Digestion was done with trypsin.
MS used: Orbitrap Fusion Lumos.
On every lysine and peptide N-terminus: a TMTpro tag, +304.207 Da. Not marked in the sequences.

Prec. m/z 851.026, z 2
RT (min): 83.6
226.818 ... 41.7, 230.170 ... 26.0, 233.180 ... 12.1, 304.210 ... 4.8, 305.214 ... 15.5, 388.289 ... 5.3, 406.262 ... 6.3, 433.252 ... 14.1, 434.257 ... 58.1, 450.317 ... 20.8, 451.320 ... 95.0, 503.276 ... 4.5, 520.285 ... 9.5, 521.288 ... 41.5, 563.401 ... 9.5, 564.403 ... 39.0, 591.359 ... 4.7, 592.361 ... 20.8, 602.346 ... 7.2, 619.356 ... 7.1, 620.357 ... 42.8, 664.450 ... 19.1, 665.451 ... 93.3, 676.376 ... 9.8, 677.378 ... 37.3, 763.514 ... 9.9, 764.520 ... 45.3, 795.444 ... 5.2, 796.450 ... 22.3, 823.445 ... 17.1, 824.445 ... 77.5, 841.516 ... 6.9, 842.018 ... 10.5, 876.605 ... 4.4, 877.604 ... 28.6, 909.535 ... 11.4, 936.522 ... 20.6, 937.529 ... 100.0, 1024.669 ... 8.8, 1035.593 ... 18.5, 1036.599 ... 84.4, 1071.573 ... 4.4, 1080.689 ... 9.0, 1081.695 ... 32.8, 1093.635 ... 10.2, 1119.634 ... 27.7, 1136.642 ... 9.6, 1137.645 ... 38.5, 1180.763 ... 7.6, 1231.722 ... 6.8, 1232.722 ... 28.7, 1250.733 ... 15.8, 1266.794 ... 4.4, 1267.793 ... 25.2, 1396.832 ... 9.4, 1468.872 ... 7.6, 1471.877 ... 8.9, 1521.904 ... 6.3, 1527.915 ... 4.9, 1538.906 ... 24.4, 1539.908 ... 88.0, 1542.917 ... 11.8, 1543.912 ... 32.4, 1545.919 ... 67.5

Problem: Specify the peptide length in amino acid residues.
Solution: It has 10 residues.

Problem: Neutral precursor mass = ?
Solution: It comes to 1700.037 Da, via (m/z − 1.00728) × 2.

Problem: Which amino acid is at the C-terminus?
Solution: Lysine (K)

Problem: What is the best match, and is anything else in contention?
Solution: ESVGFLVTIK 0.99

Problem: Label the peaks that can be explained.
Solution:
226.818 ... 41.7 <?>, 230.170 ... 26.0 <?>, 233.180 ... 12.1 <?>, 304.210 ... 4.8 <?>, 305.214 ... 15.5 <intact tag>, 388.289 ... 5.3 <?>, 406.262 ... 6.3 <a1+>, 433.252 ... 14.1 <?>, 434.257 ... 58.1 <b1+>, 450.317 ... 20.8 <?>, 451.320 ... 95.0 <y1+>, 503.276 ... 4.5 <b2-H2O+>, 520.285 ... 9.5 <?>, 521.288 ... 41.5 <b2+>, 563.401 ... 9.5 <?>, 564.403 ... 39.0 <y2+>, 591.359 ... 4.7 <?>, 592.361 ... 20.8 <a3+>, 602.346 ... 7.2 <b3-H2O+>, 619.356 ... 7.1 <?>, 620.357 ... 42.8 <b3+>, 664.450 ... 19.1 <?>, 665.451 ... 93.3 <y3+>, 676.376 ... 9.8 <?>, 677.378 ... 37.3 <b4+>, 763.514 ... 9.9 <?>, 764.520 ... 45.3 <y4+>, 795.444 ... 5.2 <?>, 796.450 ... 22.3 <a5+>, 823.445 ... 17.1 <?>, 824.445 ... 77.5 <b5+>, 841.516 ... 6.9 <?>, 842.018 ... 10.5 <precursor-H2O++>, 876.605 ... 4.4 <?>, 877.604 ... 28.6 <y5+>, 909.535 ... 11.4 <a6+>, 936.522 ... 20.6 <?>, 937.529 ... 100.0 <b6+>, 1024.669 ... 8.8 <y6+>, 1035.593 ... 18.5 <?>, 1036.599 ... 84.4 <b7+>, 1071.573 ... 4.4 <?>, 1080.689 ... 9.0 <?>, 1081.695 ... 32.8 <y7+>, 1093.635 ... 10.2 <?>, 1119.634 ... 27.7 <b8-H2O+>, 1136.642 ... 9.6 <?>, 1137.645 ... 38.5 <b8+>, 1180.763 ... 7.6 <y8+>, 1231.722 ... 6.8 <?>, 1232.722 ... 28.7 <b9-H2O+>, 1250.733 ... 15.8 <b9+>, 1266.794 ... 4.4 <?>, 1267.793 ... 25.2 <y9+>, 1396.832 ... 9.4 <?>, 1468.872 ... 7.6 <?>, 1471.877 ... 8.9 <?>, 1521.904 ... 6.3 <?>, 1527.915 ... 4.9 <?>, 1538.906 ... 24.4 <?>, 1539.908 ... 88.0 <?>, 1542.917 ... 11.8 <?>, 1543.912 ... 32.4 <?>, 1545.919 ... 67.5 <?>

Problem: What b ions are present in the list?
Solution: b1, b2, b3, b4, b5, b6, b7, b8 and b9.

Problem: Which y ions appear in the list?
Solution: y1, y2, y3, y4, y5, y6, y7, y8 and y9.

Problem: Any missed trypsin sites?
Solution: None were missed.